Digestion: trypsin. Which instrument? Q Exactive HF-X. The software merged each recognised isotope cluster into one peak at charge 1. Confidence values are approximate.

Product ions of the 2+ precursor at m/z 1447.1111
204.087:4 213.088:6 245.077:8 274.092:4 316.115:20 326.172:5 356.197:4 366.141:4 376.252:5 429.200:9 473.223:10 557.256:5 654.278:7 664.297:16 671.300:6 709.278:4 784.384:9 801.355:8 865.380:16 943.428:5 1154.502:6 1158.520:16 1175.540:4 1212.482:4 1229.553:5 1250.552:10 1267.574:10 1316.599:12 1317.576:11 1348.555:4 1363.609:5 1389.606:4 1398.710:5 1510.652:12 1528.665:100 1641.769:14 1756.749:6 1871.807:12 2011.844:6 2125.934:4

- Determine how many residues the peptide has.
  27 amino acid residues.

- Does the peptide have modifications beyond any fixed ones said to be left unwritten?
  Yes, list phosphorylation on S8.

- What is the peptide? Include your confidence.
  DEALQNIS(ph)ADDLPDSASQAAHPQDSAF [0.99]

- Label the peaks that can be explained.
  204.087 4 none
213.088 6 int(PD)
245.077 8 b2
274.092 4 none
316.115 20 b3
326.172 5 int(DLP)
356.197 4 int(LQN)
366.141 4 none
376.252 5 none
429.200 9 b4
473.223 10 none
557.256 5 b5
654.278 7 b6-NH3
664.297 16 y6
671.300 6 b6
709.278 4 none
784.384 9 b7
801.355 8 y7
865.380 16 none
943.428 5 y9
1154.502 6 b11-H3PO4
1158.520 16 y11
1175.540 4 none
1212.482 4 none
1229.553 5 y12
1250.552 10 none
1267.574 10 b12-H3PO4
1316.599 12 y13
1317.576 11 none
1348.555 4 b12-NH3
1363.609 5 none
1389.606 4 y26²⁺
1398.710 5 none
1510.652 12 y15-H2O
1528.665 100 y15
1641.769 14 y16
1756.749 6 none
1871.807 12 y18
2011.844 6 y20-H3PO4
2125.934 4 none

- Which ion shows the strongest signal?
  Assignment for m/z 1528.665: y15, i.e. the last 15 residues (PDSASQAAHPQDSAF), charge 1+.